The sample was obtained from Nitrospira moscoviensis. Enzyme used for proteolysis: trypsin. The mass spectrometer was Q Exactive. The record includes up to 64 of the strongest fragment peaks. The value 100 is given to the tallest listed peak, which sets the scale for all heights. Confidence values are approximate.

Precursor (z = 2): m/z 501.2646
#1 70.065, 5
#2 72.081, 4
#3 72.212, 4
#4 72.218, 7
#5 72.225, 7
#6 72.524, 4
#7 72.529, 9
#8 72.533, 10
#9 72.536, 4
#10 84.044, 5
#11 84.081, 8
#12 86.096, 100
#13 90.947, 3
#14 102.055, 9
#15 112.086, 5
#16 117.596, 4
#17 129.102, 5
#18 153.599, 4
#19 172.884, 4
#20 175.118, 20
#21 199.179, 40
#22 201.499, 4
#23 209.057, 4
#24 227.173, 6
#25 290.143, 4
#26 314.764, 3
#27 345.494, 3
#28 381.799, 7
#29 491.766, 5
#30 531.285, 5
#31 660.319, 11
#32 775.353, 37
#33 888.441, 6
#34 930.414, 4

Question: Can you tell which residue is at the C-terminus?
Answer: Arginine, R.

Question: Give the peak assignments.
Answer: y1+ +R at 175.118, y2+ +D at 290.143, y4+ +QL at 531.285, y5+ +E at 660.319, y6+ +D at 775.353, y7+ +L at 888.441, b2+ +LL at 227.173, a2+ at 199.179, Imm-E-H2O at 84.044, Imm-L/I at 86.096, Imm-E at 102.055, Imm-R-NH3 at 112.086

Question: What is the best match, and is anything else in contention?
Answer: LLDEQLDR (confidence 0.99)

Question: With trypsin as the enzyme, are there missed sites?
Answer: Missed sites: 0.